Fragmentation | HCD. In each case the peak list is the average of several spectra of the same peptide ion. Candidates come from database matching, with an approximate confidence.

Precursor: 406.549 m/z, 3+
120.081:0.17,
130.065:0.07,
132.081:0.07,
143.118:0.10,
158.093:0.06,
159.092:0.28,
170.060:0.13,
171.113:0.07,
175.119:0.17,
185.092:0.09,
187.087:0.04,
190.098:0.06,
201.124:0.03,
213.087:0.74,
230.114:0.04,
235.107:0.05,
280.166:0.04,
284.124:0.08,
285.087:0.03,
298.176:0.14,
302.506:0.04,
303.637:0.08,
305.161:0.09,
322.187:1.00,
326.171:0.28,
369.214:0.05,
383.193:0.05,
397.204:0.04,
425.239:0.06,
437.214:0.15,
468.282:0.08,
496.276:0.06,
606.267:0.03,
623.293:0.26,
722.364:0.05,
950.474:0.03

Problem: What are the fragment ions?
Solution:
- 175.119: y1 +R
- 322.187: y2 +F
- 437.214: y3 +D
- 623.293: y4 +W
- 722.364: y5 +V
- 950.474: y7 +DI
- 171.113: b2 +VA
- 383.193: b4 +PD
- 496.276: b5 +I
- 158.093: y1-17
- 305.161: y2-17
- 606.267: y4-17
- 303.637: y4-17^2+
- 143.118: a2
- 468.282: a5
- 185.092: int. PD-28
- 213.087: int. PD
- 284.124: int. APD
- 326.171: int. PDI
- 397.204: int. APDI
- 425.239: int. PDIV
- 120.081: immonium F
- 159.092: immonium W

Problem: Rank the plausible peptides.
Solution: VAPDIVWDFR
Probability correct: 99%
Other possibilities: none found